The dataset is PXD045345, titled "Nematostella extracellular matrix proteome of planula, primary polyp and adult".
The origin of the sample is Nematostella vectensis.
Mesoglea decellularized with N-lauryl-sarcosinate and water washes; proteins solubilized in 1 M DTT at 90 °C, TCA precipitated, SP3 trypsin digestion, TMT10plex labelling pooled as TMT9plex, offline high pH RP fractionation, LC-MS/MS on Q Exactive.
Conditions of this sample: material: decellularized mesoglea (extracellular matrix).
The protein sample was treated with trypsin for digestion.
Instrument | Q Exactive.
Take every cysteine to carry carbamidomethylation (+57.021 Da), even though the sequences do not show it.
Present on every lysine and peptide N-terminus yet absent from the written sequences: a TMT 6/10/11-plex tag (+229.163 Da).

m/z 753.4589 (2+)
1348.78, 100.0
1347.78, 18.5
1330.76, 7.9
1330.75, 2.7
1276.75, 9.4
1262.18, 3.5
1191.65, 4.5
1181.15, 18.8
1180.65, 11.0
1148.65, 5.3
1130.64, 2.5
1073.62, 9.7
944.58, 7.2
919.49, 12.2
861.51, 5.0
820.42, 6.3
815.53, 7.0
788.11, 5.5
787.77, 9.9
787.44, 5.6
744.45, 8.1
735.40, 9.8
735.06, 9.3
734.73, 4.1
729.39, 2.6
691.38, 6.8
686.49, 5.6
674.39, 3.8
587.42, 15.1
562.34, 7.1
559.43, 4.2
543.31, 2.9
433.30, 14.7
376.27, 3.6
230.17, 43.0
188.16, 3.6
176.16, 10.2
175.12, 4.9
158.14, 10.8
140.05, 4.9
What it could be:
* KVEEEGK (very high, 99%)
PTMs: only the fixed ones; Formula: C58[13C]12H119N12[15N]3O20; Mass error: -2.5 ppm; Intensity explained: 36%; Cleavages seen: 6 of 6; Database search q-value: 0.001; Source protein: Myosin motor domain-containing protein (NEMVEDRAFT_v1g60683, A7RUF8)
Ions assigned: 376.27 -> y1, 433.30 -> y2, 562.34 -> y3, 691.38 -> y4, 820.42 -> y5, 919.49 -> y6, 587.42 -> b1, 686.49 -> b2, 815.53 -> b3, 944.58 -> b4, 1073.62 -> b5, 1130.64 -> b6, 559.43 -> a1, 744.45 -> precursor-18(2+), 230.17 -> cleaved tag